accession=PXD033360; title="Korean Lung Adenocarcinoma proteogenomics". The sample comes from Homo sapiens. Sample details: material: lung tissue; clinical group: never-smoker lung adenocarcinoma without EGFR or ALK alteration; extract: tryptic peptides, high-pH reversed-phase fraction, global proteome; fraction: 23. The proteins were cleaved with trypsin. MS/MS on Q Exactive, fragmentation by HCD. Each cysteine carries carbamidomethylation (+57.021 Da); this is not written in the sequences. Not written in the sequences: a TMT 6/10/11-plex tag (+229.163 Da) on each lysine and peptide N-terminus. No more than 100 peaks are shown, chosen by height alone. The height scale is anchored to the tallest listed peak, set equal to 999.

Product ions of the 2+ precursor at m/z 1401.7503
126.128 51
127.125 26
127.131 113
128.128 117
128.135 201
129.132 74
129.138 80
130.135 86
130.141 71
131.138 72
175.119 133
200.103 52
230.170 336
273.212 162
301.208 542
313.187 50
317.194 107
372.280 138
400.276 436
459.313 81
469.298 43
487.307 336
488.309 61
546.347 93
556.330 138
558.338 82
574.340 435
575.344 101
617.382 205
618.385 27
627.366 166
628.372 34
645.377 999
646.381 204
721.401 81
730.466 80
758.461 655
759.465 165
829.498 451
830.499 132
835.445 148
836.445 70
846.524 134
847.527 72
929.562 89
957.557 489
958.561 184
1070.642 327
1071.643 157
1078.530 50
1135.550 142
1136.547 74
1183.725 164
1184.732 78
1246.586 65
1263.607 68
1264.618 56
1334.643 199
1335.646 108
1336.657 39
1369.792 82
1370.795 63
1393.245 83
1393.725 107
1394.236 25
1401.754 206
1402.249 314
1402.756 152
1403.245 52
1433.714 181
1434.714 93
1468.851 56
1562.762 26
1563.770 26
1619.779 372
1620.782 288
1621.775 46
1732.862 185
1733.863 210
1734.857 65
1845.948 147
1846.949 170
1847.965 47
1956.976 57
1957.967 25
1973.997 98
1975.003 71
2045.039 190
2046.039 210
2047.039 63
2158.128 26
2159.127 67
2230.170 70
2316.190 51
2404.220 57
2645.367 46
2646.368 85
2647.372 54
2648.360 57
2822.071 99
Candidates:
#1 AVSSAIAQLLGEVAQGNENYAGIAAR | secure, 99%
Error: -0.5 ppm | Source protein: Talin-1 (TLN1, Q9Y490) | Protein's organism: Homo sapiens | Precursor neutral mass: 2801.486 Da
Fragment matches:
126.13,tag reporter
127.13,tag reporter
127.13,tag reporter
128.13,tag reporter
128.14,tag reporter
129.13,tag reporter
129.14,tag reporter
130.14,tag reporter
130.14,tag reporter
131.14,tag reporter
175.12,y1
200.10,int. AQ
230.17,whole tag
273.21,a1
301.21,b1
313.19,int. IAQ
317.19,y3
372.28,a2
400.28,b2
459.31,a3
469.30,b3-H2O
487.31,b3
488.31,b3 isotope
546.35,a4
556.33,b4-H2O
558.34,y6
574.34,b4
575.34,b4 isotope
617.38,a5
618.39,a5 isotope
627.37,b5-H2O
628.37,b5-H2O isotope
645.38,b5
646.38,b5 isotope
721.40,y7
730.47,a6
758.46,b6
759.47,b6 isotope
829.50,b7
830.50,b7 isotope
835.45,y8
836.45,y8 isotope
929.56,a8
957.56,b8
958.56,b8 isotope
1070.64,b9
1071.64,b9 isotope
1078.53,y10
1135.55,y11
1136.55,y11 isotope
1183.73,b10
1184.73,b10 isotope
1246.59,y12-NH3
1263.61,y12
1264.62,y12 isotope
1334.64,y13
1335.65,y13 isotope
1336.66,y13 2nd isotope
1369.79,b12
1370.80,b12 isotope
1393.25,p-NH3²⁺
1401.75,p²⁺
1402.25,p²⁺ isotope
1402.76,p²⁺ 2nd isotope
1433.71,y14
1434.71,y14 isotope
1468.85,b13
1562.76,y15
1563.77,y15 isotope
1619.78,y16
1620.78,y16 isotope
1621.78,y16 2nd isotope
1732.86,y17
1733.86,y17 isotope
1734.86,y17 2nd isotope
1845.95,y18
1846.95,y18 isotope
1847.97,y18 2nd isotope
1956.98,y19-NH3
1957.97,y19-NH3 isotope
1974.00,y19
1975.00,y19 isotope
2045.04,y20
2046.04,y20 isotope
2047.04,y20 2nd isotope
2158.13,y21
2316.19,b21